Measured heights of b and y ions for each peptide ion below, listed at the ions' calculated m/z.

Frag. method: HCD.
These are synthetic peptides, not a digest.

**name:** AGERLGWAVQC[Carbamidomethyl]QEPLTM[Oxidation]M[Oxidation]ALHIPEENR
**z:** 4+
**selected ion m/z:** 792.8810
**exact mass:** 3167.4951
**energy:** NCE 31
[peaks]
129.066=355 (b2)
175.119=632 (y1)
258.108=931 (b3)
289.162=903 (y2)
385.701=439 (b7(2+))
414.210=666 (b4)
418.204=279 (y3)
421.219=1678 (b8(2+))
447.725=290 (y7(2+))
470.754=381 (b9(2+))
527.294=301 (b5)
534.783=864 (b10(2+))
561.945=1483 (y14(3+))
584.315=603 (b6)
613.303=262 (y10(2+))
614.798=699 (b11(2+))
644.300=8354 (y5)
678.828=209 (b12(2+))
686.821=279 (y11(2+))
737.345=1160 (y12(2+))
743.349=1178 (b13(2+))
757.384=1633 (y6)
770.394=2201 (b7)
793.887=396 (y13(2+))
841.432=6469 (b8)
842.408=9999 (b22(3+))
842.413=9999 (y14(2+))
848.417=582 (b15(2+))
894.443=1472 (y7)
906.935=1174 (y15(2+))
940.500=6274 (b9)
970.964=653 (y16(2+))
972.459=293 (b17(2+))
1007.527=732 (y8)
1050.979=1346 (y17(2+))
1068.558=2739 (b10)
1078.564=564 (y9)
1115.008=467 (y18(2+))
1228.589=615 (b11)
1485.690=515 (b13)

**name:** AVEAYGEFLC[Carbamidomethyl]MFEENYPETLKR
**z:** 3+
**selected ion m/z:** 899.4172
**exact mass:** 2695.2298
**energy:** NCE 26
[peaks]
171.113=4353 (b2)
175.119=762 (y1)
300.155=2632 (b3)
371.193=2472 (b4)
372.224=484 (y6(2+))
534.256=646 (b5)
720.320=435 (b7)
743.441=2910 (y6)
778.874=586 (y12(2+))
858.890=2040 (y13(2+))
906.504=634 (y7)
915.432=1843 (y14(2+))
980.472=328 (b9)
988.966=3774 (y15(2+))
1020.547=589 (y8)
1053.487=1046 (y16(2+))
1081.998=9999 (y17(2+))
1149.590=1278 (y9)
1163.530=7953 (y18(2+))
1199.048=5253 (y19(2+))
1263.569=5869 (y20(2+))
1278.632=1081 (y10)
1425.701=1114 (y11)
1556.741=443 (y12)
1716.772=539 (y13)

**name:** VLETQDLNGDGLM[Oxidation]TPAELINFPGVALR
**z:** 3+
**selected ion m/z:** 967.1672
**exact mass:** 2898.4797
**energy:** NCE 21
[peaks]
359.240=2759 (y3)
571.309=1542 (b5)
612.383=9604 (y6)
686.336=1357 (b6)
698.901=6039 (y13(2+))
749.425=1340 (y14(2+))
759.451=3237 (y7)
799.420=1694 (b7)
873.494=9999 (y8)
913.463=1227 (b8)
986.578=5468 (y9)
994.019=1210 (y19(2+))
1051.041=1161 (y20(2+))
1099.662=1639 (y10)
1228.705=1710 (y11)
1255.616=1030 (b12)
1396.795=4343 (y13)
1402.652=2019 (b13)
1503.700=2397 (b14)

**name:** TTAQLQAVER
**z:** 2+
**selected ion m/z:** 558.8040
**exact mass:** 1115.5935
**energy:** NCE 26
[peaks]
203.103=5410 (b2)
274.140=535 (b3)
301.666=110 (y5(2+))
304.162=1738 (y2)
358.208=199 (y6(2+))
402.198=2351 (b4)
403.230=1523 (y3)
422.238=1070 (y7(2+))
457.756=2812 (y8(2+))
474.267=4504 (y4)
508.280=893 (y9(2+))
515.282=1440 (b5)
602.326=8803 (y5)
643.341=400 (b6)
714.378=265 (b7)
715.410=9999 (y6)
813.446=116 (b8)
843.468=5717 (y7)
914.505=9823 (y8)
942.489=76 (b9)
1015.553=370 (y9)

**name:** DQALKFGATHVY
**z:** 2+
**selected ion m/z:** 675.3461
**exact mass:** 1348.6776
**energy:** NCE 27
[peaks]
182.081=294 (y1)
244.093=3259 (b2)
281.150=1037 (y2)
315.130=4812 (b3)
418.208=845 (y3)
428.214=1111 (b4)
461.743=195 (y8(2+))
466.745=69 (b9(2+))
518.285=406 (y9(2+))
519.256=381 (y4)
535.275=9999 (b10(2+))
553.803=909 (y10(2+))
556.309=133 (b5)
584.809=5029 (b11(2+))
590.293=163 (y5)
617.833=1037 (y11(2+))
647.315=966 (y6)
703.377=484 (b6)
760.399=104 (b7)
794.383=1788 (y7)
831.436=264 (b8)
922.478=1514 (y8)
932.484=1553 (b9)
1035.562=796 (y9)
1069.542=792 (b10)
1106.599=803 (y10)

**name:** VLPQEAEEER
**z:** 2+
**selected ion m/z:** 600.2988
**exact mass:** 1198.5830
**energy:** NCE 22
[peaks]
175.119=25 (y1)
213.160=512 (b2)
304.162=41 (y2)
310.213=13 (b3)
433.204=20 (y3)
438.271=18 (b4)
445.696=11 (y7(2+))
494.223=9999 (y8(2+))
550.765=223 (y9(2+))
562.247=44 (y4)
567.314=29 (b5)
633.284=94 (y5)
638.351=20 (b6)
762.326=134 (y6)
767.393=9 (b7)
890.385=58 (y7)
896.436=10 (b8)
987.438=1034 (y8)
1025.479=10 (b9)
1100.522=12 (y9)

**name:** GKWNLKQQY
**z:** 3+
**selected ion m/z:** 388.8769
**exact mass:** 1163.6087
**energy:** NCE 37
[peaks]
182.081=9999 (y1)
186.124=8710 (b2)
300.169=644 (b5(2+))
372.203=3095 (b3)
486.246=3659 (b4)
599.330=3064 (b5)
727.425=697 (b6)

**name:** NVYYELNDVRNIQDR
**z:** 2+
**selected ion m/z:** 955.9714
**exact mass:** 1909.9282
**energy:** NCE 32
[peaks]
175.119=9999 (y1)
214.119=4404 (b2)
290.146=661 (y2)
377.182=3044 (b3)
450.754=9872 (y7(2+))
621.831=3291 (y10(2+))
645.331=1151 (y5)
767.884=1188 (y12(2+))
849.416=1215 (y13(2+))
900.501=2473 (y7)
1736.824=6152 (b14)

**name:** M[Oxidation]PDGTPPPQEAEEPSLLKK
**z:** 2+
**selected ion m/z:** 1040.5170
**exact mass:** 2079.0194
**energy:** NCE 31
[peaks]
245.095=1116 (b2)
275.208=352 (y2)
360.122=372 (b3)
388.292=355 (y3)
417.144=406 (b4)
518.192=2788 (b5)
684.872=1345 (y12(2+))
685.461=1677 (y6)
733.398=2832 (y13(2+))
781.925=9999 (y14(2+))
943.546=477 (y8)
1368.737=1597 (y12)
1465.790=2196 (y13)
1562.842=5180 (y14)